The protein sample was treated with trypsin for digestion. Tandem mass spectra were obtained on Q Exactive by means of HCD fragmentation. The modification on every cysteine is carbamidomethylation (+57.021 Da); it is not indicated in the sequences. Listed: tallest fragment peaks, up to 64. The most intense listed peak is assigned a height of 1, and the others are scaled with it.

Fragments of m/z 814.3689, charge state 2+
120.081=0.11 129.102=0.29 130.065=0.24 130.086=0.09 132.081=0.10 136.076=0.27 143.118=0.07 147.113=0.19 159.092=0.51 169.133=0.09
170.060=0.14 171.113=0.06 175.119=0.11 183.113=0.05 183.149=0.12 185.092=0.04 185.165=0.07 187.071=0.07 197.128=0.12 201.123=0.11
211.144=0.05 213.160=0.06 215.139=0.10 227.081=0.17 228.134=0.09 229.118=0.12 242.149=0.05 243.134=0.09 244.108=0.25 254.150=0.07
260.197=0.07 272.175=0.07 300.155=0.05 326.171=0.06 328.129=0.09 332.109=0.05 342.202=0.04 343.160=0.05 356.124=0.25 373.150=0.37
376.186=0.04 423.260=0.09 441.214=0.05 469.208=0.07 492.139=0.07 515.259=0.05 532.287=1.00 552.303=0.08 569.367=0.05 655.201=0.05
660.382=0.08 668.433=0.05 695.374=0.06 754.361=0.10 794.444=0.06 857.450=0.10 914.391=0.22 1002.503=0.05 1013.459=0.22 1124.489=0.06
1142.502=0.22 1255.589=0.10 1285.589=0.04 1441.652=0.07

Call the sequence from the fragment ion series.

The neutral mass of the precursor (m/z 814.3689, 2+) is 1626.723 Da.

y series, read from the C-terminus, starting from water plus a proton (19.018):
y1 147.113: +128.095 = K
y2 260.197: +113.084 = L/I
y3 423.260: +163.063 = Y
y4 552.303: +129.043 = E
y6 754.361: +202.058 = a gap that fits A + M, or D + S (order open)
y7 914.391: +160.030 = C(+57.02)
y8 1013.459: +99.068 = V
y9 1142.502: +129.043 = E
y10 1255.589: +113.087 = L/I
y(n) 1441.652: +186.063 = a gap that fits W, or A + D, or E + G (order open)
Remaining mass between the last y ion and MH+: 186.08 = W

The b-ion series, read from the N-terminus, with a start of 1.007 (one proton):
b2 244.108: +243.101 = a gap that fits D + Q, or E + N, or G + W (order open)
b3 373.150: +129.042 = E

From b 244.108, y 1441.652 and the neutral mass: 57.02 = G

Putting the steps together: WGELEVC<202.058>EYLK. This is not a full sequence. Any L could be I.

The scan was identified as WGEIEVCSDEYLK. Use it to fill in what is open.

The gap of 202.058 is SD, calculated 202.059.
Its calculated mass is 1626.724 Da, and the precursor gives 1626.723.

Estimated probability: 99%
Identified fragments: 147.11 [y1+], 260.20 [y2+], 423.26 [y3+], 552.30 [y4+], 754.36 [y6+], 914.39 [y7+], 1013.46 [y8+], 1142.50 [y9+], 1255.59 [y10+], 1441.65 [y12+], 244.11 [b2+], 373.15 [b3+], 129.10 [y1-H2O+], 130.09 [y1-NH3+], 1124.49 [y9-H2O+], 300.16 [int(GEI)], 332.11 [int(SDE)], 342.20 [int(IEV)], 492.14 [int(CSDE)], 136.08 [Y immonium], 159.09 [W immonium]